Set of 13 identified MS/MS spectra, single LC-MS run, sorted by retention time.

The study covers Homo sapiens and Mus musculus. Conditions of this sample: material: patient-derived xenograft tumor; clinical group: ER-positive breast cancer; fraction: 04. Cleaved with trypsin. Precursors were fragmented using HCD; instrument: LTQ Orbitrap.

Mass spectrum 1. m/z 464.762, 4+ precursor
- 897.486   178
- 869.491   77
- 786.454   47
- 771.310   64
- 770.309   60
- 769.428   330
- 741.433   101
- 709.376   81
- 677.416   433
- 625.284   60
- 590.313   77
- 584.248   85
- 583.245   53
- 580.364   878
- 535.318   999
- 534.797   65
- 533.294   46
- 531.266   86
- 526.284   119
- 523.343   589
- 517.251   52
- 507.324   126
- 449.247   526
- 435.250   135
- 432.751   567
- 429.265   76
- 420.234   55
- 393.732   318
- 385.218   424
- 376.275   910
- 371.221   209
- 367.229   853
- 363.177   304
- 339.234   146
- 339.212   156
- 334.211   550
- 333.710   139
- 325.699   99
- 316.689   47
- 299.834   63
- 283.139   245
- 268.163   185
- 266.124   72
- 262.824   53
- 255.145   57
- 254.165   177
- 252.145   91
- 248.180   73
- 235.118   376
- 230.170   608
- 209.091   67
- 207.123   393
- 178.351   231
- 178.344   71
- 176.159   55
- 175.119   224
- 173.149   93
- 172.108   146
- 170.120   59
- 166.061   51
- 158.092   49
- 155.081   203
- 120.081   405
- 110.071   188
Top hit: [TMT6plex]-HPAPHQPGQPGFK[TMT6plex]
Certainty: 99%
Modified residues: a TMT 6/10/11-plex tag on the N-terminus and a TMT 6/10/11-plex tag on K13
Formula: C80[13C]8H132N22[15N]2O20
Share of listed intensity explained: 71%
Cleavages seen: 10 of 12
Residues whose order the peaks leave open: P2-A3, P7-G8
Explained peaks: 376.275 -> y1 +K[TMT6plex]; 523.343 -> y2 +F; 580.364 -> y3 +G; 677.416 -> y4 +P; 339.212 -> y4^2+; 367.229 -> b1 +[TMT6plex]-H; 535.318 -> b3 +PA; 268.163 -> b3^2+; 316.689 -> b4^2+ +P; 769.428 -> b5 +H; 385.218 -> b5^2+; 897.486 -> b6 +Q; 449.247 -> b6^2+; 299.834 -> b6^3+; 526.284 -> b8^2+ +PG; 590.313 -> b9^2+ +Q; 339.234 -> a1; 507.324 -> a3; 741.433 -> a5; 869.491 -> a6; 155.081 -> int. PG; 207.123 -> int. PH-CO; 235.118 -> int. PH; 266.124 -> int. HQ; 283.139 -> int. QPG; 363.177 -> int. PHQ; 517.251 -> int. PHQPG; 531.266 -> int. PAPHQ; 110.071 -> imm H; 120.081 -> imm F; 230.170 -> intact tag

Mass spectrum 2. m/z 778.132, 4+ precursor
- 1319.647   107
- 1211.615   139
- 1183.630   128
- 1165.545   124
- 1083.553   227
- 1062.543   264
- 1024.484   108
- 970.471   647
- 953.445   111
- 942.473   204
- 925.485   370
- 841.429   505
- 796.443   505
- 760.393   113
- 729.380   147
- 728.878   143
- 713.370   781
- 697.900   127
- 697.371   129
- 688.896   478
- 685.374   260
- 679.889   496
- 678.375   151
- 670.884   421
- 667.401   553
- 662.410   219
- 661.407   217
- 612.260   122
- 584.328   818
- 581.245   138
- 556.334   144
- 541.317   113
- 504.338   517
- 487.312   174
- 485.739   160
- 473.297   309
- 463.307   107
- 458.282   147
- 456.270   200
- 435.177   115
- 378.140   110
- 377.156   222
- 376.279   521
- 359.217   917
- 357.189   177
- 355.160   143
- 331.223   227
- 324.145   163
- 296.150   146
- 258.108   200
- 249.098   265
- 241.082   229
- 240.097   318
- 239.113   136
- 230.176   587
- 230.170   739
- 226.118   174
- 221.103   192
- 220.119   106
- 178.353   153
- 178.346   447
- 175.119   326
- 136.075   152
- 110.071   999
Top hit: [TMT6plex]-EPQEQELQQQHWEQHEEYQK[TMT6plex]
Certainty: 99%
Modified residues: a TMT 6/10/11-plex tag on the N-terminus and a TMT 6/10/11-plex tag on K20
Formula: C130[13C]8H203N35[15N]2O45
Share of listed intensity explained: 63%
Cleavages seen: 15 of 19
Protein: Involucrin (IVL, P07476)
Protein positions: 81-100
Residues whose order the peaks leave open: Q9-W12, E13-Q14
Explained peaks: 376.279 -> y1 +K[TMT6plex]; 504.338 -> y2 +Q; 667.401 -> y3 +Y; 796.443 -> y4 +E; 925.485 -> y5 +E; 1062.543 -> y6 +H; 1319.647 -> y8 +EQ; 359.217 -> b1 +[TMT6plex]-E; 456.270 -> b2 +P; 584.328 -> b3 +Q; 713.370 -> b4 +E; 841.429 -> b5 +Q; 970.471 -> b6 +E; 1083.553 -> b7 +L; 1211.615 -> b8 +Q; 1024.484 -> b14^2+; 487.312 -> y2-NH3; 953.445 -> b6-NH3; 331.223 -> a1; 556.334 -> a3; 685.374 -> a4; 942.473 -> a6; 226.118 -> int. PQ; 240.097 -> int. QE-H2O; 258.108 -> int. QE; 296.150 -> int. HW-CO; 324.145 -> int. HW; 355.160 -> int. PQE; 581.245 -> int. QHWE; 612.260 -> int. PQEQE; 110.071 -> imm H; 136.075 -> imm Y; 230.170 -> intact tag

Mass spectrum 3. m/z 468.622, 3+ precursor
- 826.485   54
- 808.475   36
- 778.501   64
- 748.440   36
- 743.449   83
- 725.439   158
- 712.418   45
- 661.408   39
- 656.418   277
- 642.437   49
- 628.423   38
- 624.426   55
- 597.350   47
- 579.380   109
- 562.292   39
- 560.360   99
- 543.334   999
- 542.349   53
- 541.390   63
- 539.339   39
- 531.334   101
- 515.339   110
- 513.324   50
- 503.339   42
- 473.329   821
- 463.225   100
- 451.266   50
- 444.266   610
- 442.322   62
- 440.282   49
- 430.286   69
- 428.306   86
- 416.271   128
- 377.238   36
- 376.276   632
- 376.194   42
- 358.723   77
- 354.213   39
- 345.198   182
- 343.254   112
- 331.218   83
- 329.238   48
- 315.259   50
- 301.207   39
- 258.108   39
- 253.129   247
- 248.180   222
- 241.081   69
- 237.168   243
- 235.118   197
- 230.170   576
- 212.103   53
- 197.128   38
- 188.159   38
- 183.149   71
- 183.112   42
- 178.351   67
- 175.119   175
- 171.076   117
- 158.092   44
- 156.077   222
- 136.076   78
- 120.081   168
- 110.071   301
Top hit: [TMT6plex]-DVVLSTSPK[TMT6plex]
Certainty: 99%
Modified residues: a TMT 6/10/11-plex tag on the N-terminus and a TMT 6/10/11-plex tag on K9
Formula: C57[13C]8H112N12[15N]2O19
Share of listed intensity explained: 57%
Cleavages seen: 8 of 8
Protein: Ubiquitin carboxyl-terminal hydrolase 36 (USP36, Q9P275)
Protein positions: 576-584
Residues whose order the peaks leave open: none
Explained peaks: 376.276 -> y1 +K[TMT6plex]; 473.329 -> y2 +P; 237.168 -> y2^2+; 560.360 -> y3 +S; 661.408 -> y4 +T; 748.440 -> y5 +S; 345.198 -> b1 +[TMT6plex]-D; 444.266 -> b2 +V; 543.334 -> b3 +V; 656.418 -> b4 +L; 743.449 -> b5 +S; 542.349 -> y3-H2O; 725.439 -> b5-H2O; 826.485 -> b6-H2O; 416.271 -> a2; 515.339 -> a3; 628.423 -> a4; 230.170 -> intact tag

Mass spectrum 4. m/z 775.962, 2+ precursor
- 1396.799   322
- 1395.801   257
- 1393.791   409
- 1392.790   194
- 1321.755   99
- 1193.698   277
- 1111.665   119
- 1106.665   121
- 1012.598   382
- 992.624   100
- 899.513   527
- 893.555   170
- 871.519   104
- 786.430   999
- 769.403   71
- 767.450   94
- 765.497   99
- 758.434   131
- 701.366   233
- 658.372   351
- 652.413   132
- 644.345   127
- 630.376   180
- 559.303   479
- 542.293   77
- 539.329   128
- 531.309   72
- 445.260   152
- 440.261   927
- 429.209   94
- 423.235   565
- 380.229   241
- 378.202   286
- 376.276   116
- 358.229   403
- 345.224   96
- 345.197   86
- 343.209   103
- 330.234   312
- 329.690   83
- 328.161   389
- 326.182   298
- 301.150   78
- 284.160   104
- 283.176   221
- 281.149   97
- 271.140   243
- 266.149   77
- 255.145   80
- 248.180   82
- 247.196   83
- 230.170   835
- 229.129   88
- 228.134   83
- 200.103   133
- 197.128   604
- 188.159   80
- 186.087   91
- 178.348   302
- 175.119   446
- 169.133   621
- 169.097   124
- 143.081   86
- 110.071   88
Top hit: [TMT6plex]-QSNVQILVPPAR
Certainty: 99%
Modified residues: a TMT 6/10/11-plex tag on the N-terminus
Formula: C66[13C]4H120N19[15N]O19
Share of listed intensity explained: 69%
Cleavages seen: 10 of 11
Residues whose order the peaks leave open: P10-A11
Explained peaks: 175.119 -> y1 +R; 343.209 -> y3 +PA; 440.261 -> y4 +P; 539.329 -> y5 +V; 652.413 -> y6 +L; 765.497 -> y7 +I; 893.555 -> y8 +Q; 992.624 -> y9 +V; 1106.665 -> y10 +N; 1193.698 -> y11 +S; 358.229 -> b1 +[TMT6plex]-Q; 445.260 -> b2 +S; 559.303 -> b3 +N; 658.372 -> b4 +V; 786.430 -> b5 +Q; 899.513 -> b6 +I; 1012.598 -> b7 +L; 1111.665 -> b8 +V; 229.129 -> y2-NH3; 326.182 -> y3-NH3; 423.235 -> y4-NH3; 769.403 -> b5-NH3; 330.234 -> a1; 531.309 -> a3; 630.376 -> a4; 758.434 -> a5; 871.519 -> a6; 767.450 -> precursor-NH3^2+; 169.097 -> int. PA; 169.133 -> int. VP-CO; 197.128 -> int. VP; 228.134 -> int. VQ; 266.149 -> int. PPA; 301.150 -> int. SNV; 429.209 -> int. SNVQ; 230.170 -> intact tag

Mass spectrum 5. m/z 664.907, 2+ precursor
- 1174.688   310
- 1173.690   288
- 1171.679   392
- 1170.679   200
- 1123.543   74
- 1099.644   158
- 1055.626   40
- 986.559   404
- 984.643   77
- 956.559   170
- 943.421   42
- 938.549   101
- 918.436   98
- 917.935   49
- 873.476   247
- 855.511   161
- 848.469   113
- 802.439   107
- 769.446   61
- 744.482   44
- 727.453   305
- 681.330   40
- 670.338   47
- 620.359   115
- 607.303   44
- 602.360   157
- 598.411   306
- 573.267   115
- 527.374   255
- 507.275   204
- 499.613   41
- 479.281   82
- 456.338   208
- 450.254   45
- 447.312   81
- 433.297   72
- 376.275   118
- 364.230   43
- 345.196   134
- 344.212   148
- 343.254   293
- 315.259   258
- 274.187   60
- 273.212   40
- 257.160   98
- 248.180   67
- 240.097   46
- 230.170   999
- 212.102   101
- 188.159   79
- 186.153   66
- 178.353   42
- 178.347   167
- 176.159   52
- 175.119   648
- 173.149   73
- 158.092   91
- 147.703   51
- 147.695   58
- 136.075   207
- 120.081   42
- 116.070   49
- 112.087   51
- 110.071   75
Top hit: [TMT6plex]-LLAAEQTVVR
Certainty: 99%
Modified residues: a TMT 6/10/11-plex tag on the N-terminus
Formula: C56[13C]4H106N15[15N]O17
Share of listed intensity explained: 53%
Cleavages seen: 9 of 9
Protein: Pericentrin (PCNT, O95613)
Protein positions: 2598-2607
Residues whose order the peaks leave open: none
Explained peaks: 175.119 -> y1 +R; 274.187 -> y2 +V; 602.360 -> y5 +QTV; 802.439 -> y7 +AE; 873.476 -> y8 +A; 986.559 -> y9 +L; 343.254 -> b1 +[TMT6plex]-L; 456.338 -> b2 +L; 527.374 -> b3 +A; 598.411 -> b4 +A; 727.453 -> b5 +E; 855.511 -> b6 +Q; 956.559 -> b7 +T; 1055.626 -> b8 +V; 158.092 -> y1-NH3; 257.160 -> y2-NH3; 938.549 -> b7-H2O; 315.259 -> a1; 112.087 -> imm R-NH3; 230.170 -> intact tag

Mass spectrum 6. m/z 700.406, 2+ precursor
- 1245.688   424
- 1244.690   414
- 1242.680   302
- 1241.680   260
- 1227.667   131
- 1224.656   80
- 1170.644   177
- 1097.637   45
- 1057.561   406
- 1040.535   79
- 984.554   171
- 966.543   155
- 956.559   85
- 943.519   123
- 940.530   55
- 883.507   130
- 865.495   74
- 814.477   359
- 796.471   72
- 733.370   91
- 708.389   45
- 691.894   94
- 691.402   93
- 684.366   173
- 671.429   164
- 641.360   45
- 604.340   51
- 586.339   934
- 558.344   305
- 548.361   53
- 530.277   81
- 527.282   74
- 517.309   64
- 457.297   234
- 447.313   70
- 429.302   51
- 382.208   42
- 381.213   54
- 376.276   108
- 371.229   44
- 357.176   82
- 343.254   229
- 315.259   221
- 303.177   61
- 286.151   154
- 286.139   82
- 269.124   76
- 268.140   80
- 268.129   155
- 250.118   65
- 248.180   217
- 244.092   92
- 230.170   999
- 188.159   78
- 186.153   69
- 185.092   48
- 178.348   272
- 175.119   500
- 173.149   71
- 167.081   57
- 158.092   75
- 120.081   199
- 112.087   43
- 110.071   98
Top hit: [TMT6plex]-LNELPSTLQR
Certainty: 98%
Modified residues: a TMT 6/10/11-plex tag on the N-terminus
Formula: C58[13C]4H107N16[15N]O19
Share of listed intensity explained: 63%
Cleavages seen: 8 of 9
Residues whose order the peaks leave open: L4-P5
Explained peaks: 175.119 -> y1 +R; 303.177 -> y2 +Q; 517.309 -> y4 +TL; 604.340 -> y5 +S; 814.477 -> y7 +LP; 943.519 -> y8 +E; 1057.561 -> y9 +N; 343.254 -> b1 +[TMT6plex]-L; 457.297 -> b2 +N; 586.339 -> b3 +E; 796.471 -> b5 +LP; 883.507 -> b6 +S; 984.554 -> b7 +T; 1097.637 -> b8 +L; 158.092 -> y1-NH3; 286.151 -> y2-NH3; 684.366 -> y6-NH3; 1040.535 -> y9-NH3; 865.495 -> b6-H2O; 966.543 -> b7-H2O; 315.259 -> a1; 429.302 -> a2; 558.344 -> a3; 956.559 -> a7; 691.402 -> precursor-H2O^2+; 691.894 -> precursor-NH3^2+; 167.081 -> int. PS-H2O; 185.092 -> int. PS; 244.092 -> int. NE; 268.129 -> int. PST-H2O; 286.139 -> int. PST; 357.176 -> int. NEL; 527.282 -> int. PSTLQ; 112.087 -> imm R-NH3; 230.170 -> intact tag

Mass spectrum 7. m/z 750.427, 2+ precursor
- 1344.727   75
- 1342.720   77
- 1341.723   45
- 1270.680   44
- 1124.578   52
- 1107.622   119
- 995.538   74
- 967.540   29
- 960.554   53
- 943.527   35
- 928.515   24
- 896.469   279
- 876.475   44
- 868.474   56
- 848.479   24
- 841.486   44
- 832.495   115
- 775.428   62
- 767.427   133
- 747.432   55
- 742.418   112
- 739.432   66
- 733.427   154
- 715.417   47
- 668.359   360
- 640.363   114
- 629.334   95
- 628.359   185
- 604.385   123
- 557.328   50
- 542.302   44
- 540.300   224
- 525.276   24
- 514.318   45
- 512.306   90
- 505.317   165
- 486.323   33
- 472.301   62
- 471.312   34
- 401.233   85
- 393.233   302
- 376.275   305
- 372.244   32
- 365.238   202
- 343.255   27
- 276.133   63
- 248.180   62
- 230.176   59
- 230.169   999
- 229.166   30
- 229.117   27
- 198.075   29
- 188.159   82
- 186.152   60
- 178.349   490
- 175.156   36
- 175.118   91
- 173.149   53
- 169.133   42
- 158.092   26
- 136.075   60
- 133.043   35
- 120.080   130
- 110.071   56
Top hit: [TMT6plex]-YFQVEVEK[TMT6plex]
Certainty: 99%
Modified residues: a TMT 6/10/11-plex tag on the N-terminus and a TMT 6/10/11-plex tag on K8
Formula: C65[13C]8H112N12[15N]2O19
Share of listed intensity explained: 64%
Cleavages seen: 7 of 7
Protein: Serine protease FAM111A (FAM111A, Q96PZ2)
Protein positions: 263-270
Residues whose order the peaks leave open: none
Explained peaks: 376.275 -> y1 +K[TMT6plex]; 505.317 -> y2 +E; 604.385 -> y3 +V; 733.427 -> y4 +E; 832.495 -> y5 +V; 960.554 -> y6 +Q; 1107.622 -> y7 +F; 393.233 -> b1 +[TMT6plex]-Y; 540.300 -> b2 +F; 668.359 -> b3 +Q; 767.427 -> b4 +V; 896.469 -> b5 +E; 995.538 -> b6 +V; 1124.578 -> b7 +E; 715.417 -> y4-H2O; 943.527 -> y6-NH3; 365.238 -> a1; 512.306 -> a2; 640.363 -> a3; 739.432 -> a4; 868.474 -> a5; 967.540 -> a6; 229.117 -> int. VE; 276.133 -> int. FQ; 120.080 -> imm F; 136.075 -> imm Y; 230.169 -> intact tag

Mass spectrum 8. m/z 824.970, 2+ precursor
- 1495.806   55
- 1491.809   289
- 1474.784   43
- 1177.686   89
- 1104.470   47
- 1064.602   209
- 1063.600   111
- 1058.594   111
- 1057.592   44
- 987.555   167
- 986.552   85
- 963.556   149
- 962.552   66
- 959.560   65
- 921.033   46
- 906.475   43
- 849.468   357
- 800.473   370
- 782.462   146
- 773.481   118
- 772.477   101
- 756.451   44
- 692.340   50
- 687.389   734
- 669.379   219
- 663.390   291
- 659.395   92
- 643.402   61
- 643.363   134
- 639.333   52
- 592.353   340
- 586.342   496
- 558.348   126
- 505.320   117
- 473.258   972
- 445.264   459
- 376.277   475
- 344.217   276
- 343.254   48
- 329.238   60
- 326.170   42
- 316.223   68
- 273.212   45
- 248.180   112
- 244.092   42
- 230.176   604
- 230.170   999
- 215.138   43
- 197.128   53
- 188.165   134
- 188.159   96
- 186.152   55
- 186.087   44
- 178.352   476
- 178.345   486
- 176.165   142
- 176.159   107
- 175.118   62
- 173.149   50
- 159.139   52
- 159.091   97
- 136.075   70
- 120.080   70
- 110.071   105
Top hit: [TMT6plex]-NEITIWASEK[TMT6plex]
Certainty: 99%
Modified residues: a TMT 6/10/11-plex tag on the N-terminus and a TMT 6/10/11-plex tag on K10
Formula: C69[13C]8H123N15[15N]2O22
Share of listed intensity explained: 60%
Cleavages seen: 9 of 9
Protein: Lysophospholipase D GDPD3 (GDPD3, Q7L5L3)
Protein positions: 172-181
Residues whose order the peaks leave open: none
Explained peaks: 376.277 -> y1 +K[TMT6plex]; 505.320 -> y2 +E; 592.353 -> y3 +S; 663.390 -> y4 +A; 849.468 -> y5 +W; 962.552 -> y6 +I; 1063.600 -> y7 +T; 344.217 -> b1 +[TMT6plex]-N; 473.258 -> b2 +E; 586.342 -> b3 +I; 687.389 -> b4 +T; 800.473 -> b5 +I; 986.552 -> b6 +W; 1057.592 -> b7 +A; 669.379 -> b4-H2O; 782.462 -> b5-H2O; 445.264 -> a2; 558.348 -> a3; 659.395 -> a4; 772.477 -> a5; 197.128 -> int. IT-H2O; 215.138 -> int. IT; 159.091 -> imm W; 230.170 -> intact tag

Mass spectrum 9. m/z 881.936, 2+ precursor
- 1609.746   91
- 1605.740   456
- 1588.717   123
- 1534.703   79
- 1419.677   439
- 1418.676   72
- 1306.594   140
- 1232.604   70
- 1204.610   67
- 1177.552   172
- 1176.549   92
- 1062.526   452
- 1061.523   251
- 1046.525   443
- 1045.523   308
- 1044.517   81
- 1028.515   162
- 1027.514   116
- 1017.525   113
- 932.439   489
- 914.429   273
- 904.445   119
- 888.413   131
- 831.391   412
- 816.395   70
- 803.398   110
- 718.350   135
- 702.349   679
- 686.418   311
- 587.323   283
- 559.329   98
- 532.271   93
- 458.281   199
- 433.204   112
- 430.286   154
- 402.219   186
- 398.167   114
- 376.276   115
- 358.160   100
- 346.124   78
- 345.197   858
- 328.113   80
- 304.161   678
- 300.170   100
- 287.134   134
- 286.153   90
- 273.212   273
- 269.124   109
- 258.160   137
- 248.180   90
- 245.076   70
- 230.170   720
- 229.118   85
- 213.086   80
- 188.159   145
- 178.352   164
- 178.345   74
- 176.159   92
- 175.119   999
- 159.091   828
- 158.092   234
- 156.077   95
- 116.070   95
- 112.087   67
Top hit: [TMT6plex]-DLEDETLWVEER
Certainty: 99%
Modified residues: a TMT 6/10/11-plex tag on the N-terminus
Formula: C74[13C]4H120N17[15N]O28
Share of listed intensity explained: 65%
Cleavages seen: 11 of 11
Residues whose order the peaks leave open: none
Explained peaks: 175.119 -> y1 +R; 304.161 -> y2 +E; 433.204 -> y3 +E; 532.271 -> y4 +V; 718.350 -> y5 +W; 1061.523 -> y8 +ETL; 1176.549 -> y9 +D; 1418.676 -> y11 +LE; 345.197 -> b1 +[TMT6plex]-D; 458.281 -> b2 +L; 587.323 -> b3 +E; 702.349 -> b4 +D; 831.391 -> b5 +E; 932.439 -> b6 +T; 1045.523 -> b7 +L; 158.092 -> y1-NH3; 286.153 -> y2-H2O; 287.134 -> y2-NH3; 914.429 -> b6-H2O; 1027.514 -> b7-H2O; 430.286 -> a2; 559.329 -> a3; 803.398 -> a5; 904.445 -> a6; 1017.525 -> a7; 229.118 -> int. VE; 245.076 -> int. ED; 300.170 -> int. LW; 328.113 -> int. DET-H2O; 346.124 -> int. DET; 358.160 -> int. LED; 112.087 -> imm R-NH3; 159.091 -> imm W; 230.170 -> intact tag

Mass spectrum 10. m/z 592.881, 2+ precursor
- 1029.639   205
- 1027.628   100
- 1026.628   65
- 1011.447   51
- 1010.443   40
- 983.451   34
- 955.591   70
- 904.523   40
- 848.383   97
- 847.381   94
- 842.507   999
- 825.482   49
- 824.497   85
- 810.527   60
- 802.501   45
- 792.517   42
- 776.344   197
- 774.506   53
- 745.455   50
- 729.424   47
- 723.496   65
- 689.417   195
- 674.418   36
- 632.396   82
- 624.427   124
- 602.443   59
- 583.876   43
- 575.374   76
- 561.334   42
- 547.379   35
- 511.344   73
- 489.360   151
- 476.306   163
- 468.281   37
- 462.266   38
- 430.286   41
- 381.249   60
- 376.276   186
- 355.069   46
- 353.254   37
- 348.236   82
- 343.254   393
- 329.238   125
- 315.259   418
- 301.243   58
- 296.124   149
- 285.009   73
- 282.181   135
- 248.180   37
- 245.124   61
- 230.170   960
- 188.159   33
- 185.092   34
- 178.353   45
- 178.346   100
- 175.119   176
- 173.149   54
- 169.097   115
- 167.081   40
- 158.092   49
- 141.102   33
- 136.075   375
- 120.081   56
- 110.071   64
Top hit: [TMT6plex]-IPAIVSLSR
Certainty: 99%
Modified residues: a TMT 6/10/11-plex tag on the N-terminus
Formula: C51[13C]4H98N13[15N]O14
Share of listed intensity explained: 52%
Cleavages seen: 7 of 8
Protein: Zinc finger HIT domain-containing protein 2 (ZNHIT2, Q9UHR6)
Protein positions: 196-204
Residues whose order the peaks leave open: L7-S8
Explained peaks: 175.119 -> y1 +R; 462.266 -> y4 +SLS; 561.334 -> y5 +V; 674.418 -> y6 +I; 745.455 -> y7 +A; 842.507 -> y8 +P; 343.254 -> b1 +[TMT6plex]-I; 511.344 -> b3 +PA; 624.427 -> b4 +I; 723.496 -> b5 +V; 810.527 -> b6 +S; 158.092 -> y1-NH3; 245.124 -> y2-NH3; 824.497 -> y8-H2O; 825.482 -> y8-NH3; 792.517 -> b6-H2O; 315.259 -> a1; 583.876 -> precursor-H2O^2+; 282.181 -> int. PAI; 381.249 -> int. PAIV; 468.281 -> int. PAIVS; 230.170 -> intact tag

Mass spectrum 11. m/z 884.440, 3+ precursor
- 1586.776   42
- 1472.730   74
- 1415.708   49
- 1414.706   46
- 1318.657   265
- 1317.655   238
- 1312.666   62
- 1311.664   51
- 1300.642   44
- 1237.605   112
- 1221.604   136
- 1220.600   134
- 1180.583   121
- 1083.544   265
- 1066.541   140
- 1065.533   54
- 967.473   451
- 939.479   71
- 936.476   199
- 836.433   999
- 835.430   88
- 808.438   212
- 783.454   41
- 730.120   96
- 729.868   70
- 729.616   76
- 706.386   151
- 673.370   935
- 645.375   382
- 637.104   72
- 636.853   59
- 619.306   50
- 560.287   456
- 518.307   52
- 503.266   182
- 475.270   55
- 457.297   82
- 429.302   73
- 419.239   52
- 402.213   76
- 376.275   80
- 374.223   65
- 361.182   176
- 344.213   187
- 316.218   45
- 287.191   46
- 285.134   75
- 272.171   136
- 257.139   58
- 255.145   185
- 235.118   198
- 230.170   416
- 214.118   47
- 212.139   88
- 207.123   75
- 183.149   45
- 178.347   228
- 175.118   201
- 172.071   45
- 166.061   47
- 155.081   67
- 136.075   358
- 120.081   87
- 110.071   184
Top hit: [TMT6plex]-GSEGLYMVNGPPHFTESTVFPR
Certainty: 99%
Modified residues: a TMT 6/10/11-plex tag on the N-terminus
Formula: C117[13C]4H180N29[15N]O35S
Share of listed intensity explained: 82%
Cleavages seen: 20 of 21
Protein: Eukaryotic translation initiation factor 2A (EIF2A, Q9BY44)
Protein positions: 12-33
Residues whose order the peaks leave open: S17-T18
Explained peaks: 175.118 -> y1 +R; 272.171 -> y2 +P; 419.239 -> y3 +F; 518.307 -> y4 +V; 706.386 -> y6 +ST; 835.430 -> y7 +E; 936.476 -> y8 +T; 1083.544 -> y9 +F; 1220.600 -> y10 +H; 1317.655 -> y11 +P; 1414.706 -> y12 +P; 287.191 -> b1 +[TMT6plex]-G; 374.223 -> b2 +S; 503.266 -> b3 +E; 560.287 -> b4 +G; 673.370 -> b5 +L; 836.433 -> b6 +Y; 967.473 -> b7 +M; 1066.541 -> b8 +V; 1180.583 -> b9 +N; 1237.605 -> b10 +G; 255.145 -> y2-NH3; 402.213 -> y3-NH3; 1065.533 -> y9-H2O; 475.270 -> a3; 645.375 -> a5; 808.438 -> a6; 939.479 -> a7; 155.081 -> int. GP; 172.071 -> int. NG; 207.123 -> int. PH-CO; 214.118 -> int. VN; 235.118 -> int. PH; 257.139 -> int. HF-CO; 285.134 -> int. HF; 110.071 -> imm H; 120.081 -> imm F; 136.075 -> imm Y; 230.170 -> intact tag; 1221.604 -> y10 isotope; 1318.657 -> y11 isotope; 1415.708 -> y12 isotope

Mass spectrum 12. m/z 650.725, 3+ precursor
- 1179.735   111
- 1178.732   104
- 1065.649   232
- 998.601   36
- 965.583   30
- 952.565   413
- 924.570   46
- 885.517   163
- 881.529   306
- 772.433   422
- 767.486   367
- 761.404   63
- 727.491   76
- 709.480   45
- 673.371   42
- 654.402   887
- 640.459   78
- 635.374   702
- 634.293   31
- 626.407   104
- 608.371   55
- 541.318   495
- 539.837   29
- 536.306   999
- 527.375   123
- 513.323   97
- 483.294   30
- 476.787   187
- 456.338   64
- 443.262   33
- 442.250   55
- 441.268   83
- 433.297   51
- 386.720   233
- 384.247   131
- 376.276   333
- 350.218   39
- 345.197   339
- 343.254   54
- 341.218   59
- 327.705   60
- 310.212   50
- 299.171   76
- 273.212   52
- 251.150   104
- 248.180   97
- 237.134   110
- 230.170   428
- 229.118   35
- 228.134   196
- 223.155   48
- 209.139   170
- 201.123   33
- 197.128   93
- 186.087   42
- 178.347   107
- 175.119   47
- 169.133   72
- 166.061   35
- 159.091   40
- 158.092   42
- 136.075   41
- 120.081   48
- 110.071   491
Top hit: [TMT6plex]-DPVILNALLHVC[Carbamidomethyl]K[TMT6plex]
Certainty: 99%
Modified residues: a TMT 6/10/11-plex tag on the N-terminus, carbamidomethylation on C12 and a TMT 6/10/11-plex tag on K13
Formula: C83[13C]8H154N20[15N]2O22S
Share of listed intensity explained: 83%
Cleavages seen: 12 of 12
Protein: VPS35 endosomal protein-sorting factor-like (VPS35L, Q7Z3J2)
Protein positions: 603-615
Residues whose order the peaks leave open: none
Explained peaks: 376.276 -> y1 +K[TMT6plex]; 536.306 -> y2 +C[Carbamidomethyl]; 635.374 -> y3 +V; 772.433 -> y4 +H; 386.720 -> y4^2+; 885.517 -> y5 +L; 443.262 -> y5^2+; 998.601 -> y6 +L; 345.197 -> b1 +[TMT6plex]-D; 442.250 -> b2 +P; 541.318 -> b3 +V; 654.402 -> b4 +I; 767.486 -> b5 +L; 881.529 -> b6 +N; 952.565 -> b7 +A; 1065.649 -> b8 +L; 1178.732 -> b9 +L; 513.323 -> a3; 626.407 -> a4; 924.570 -> a7; 158.092 -> int. NA-CO; 169.133 -> int. PV-CO; 186.087 -> int. NA; 197.128 -> int. PV; 209.139 -> int. HV-CO; 223.155 -> int. LH-CO; 228.134 -> int. LN; 237.134 -> int. HV; 251.150 -> int. LH; 299.171 -> int. LNA; 310.212 -> int. PVI; 341.218 -> int. ILN; 350.218 -> int. LHV; 110.071 -> imm H; 230.170 -> intact tag; 1179.735 -> b9 isotope

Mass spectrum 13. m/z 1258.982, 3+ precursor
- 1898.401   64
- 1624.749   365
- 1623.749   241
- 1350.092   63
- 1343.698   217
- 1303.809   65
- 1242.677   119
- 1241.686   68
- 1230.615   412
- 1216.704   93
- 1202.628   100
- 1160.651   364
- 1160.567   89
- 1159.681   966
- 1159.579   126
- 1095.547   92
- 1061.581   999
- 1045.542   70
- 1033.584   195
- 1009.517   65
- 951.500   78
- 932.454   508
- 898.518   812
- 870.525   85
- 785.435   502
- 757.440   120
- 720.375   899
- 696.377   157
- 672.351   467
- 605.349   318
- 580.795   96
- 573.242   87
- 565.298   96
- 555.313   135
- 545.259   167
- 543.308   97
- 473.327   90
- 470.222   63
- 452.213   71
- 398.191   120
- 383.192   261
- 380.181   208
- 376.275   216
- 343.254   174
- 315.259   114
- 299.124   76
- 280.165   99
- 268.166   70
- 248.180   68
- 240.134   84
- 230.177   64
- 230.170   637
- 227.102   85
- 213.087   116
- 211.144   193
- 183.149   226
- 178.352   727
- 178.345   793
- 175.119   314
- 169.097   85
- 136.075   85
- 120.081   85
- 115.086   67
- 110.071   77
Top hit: [TMT6plex]-LFDDPDLGGAIPLGDSLLLPAAC[Carbamidomethyl]ESGGPTPSLSHR
Certainty: 90%
Modified residues: a TMT 6/10/11-plex tag on the N-terminus and carbamidomethylation on C23
Formula: C163[13C]4H265N42[15N]O54S
Share of listed intensity explained: 37%
Cleavages seen: 13 of 34
Protein: HCLS1-binding protein 3 (HS1BP3, Q53T59)
Protein positions: 265-299
Residues whose order the peaks leave open: F2-D3, P5-D6, P12-L19, P20-E24, S25-G26, G27-T29, P30-H34
Explained peaks: 175.119 -> y1 +R; 696.377 -> y6; 951.500 -> y9 +GPT; 1095.547 -> y11 +SG; 1623.749 -> y16; 343.254 -> b1 +[TMT6plex]-L; 605.349 -> b3 +FD; 720.375 -> b4 +D; 932.454 -> b6 +PD; 1045.542 -> b7 +L; 1159.579 -> b9 +GG; 1230.615 -> b10 +A; 1343.698 -> b11 +I; 315.259 -> a1; 1202.628 -> a10; 240.134 -> int. PAA; 268.166 -> int. PLG; 383.192 -> int. PDLG; 470.222 -> int. PLGDS; 110.071 -> imm H; 120.081 -> imm F; 230.170 -> intact tag; 1624.749 -> y16 isotope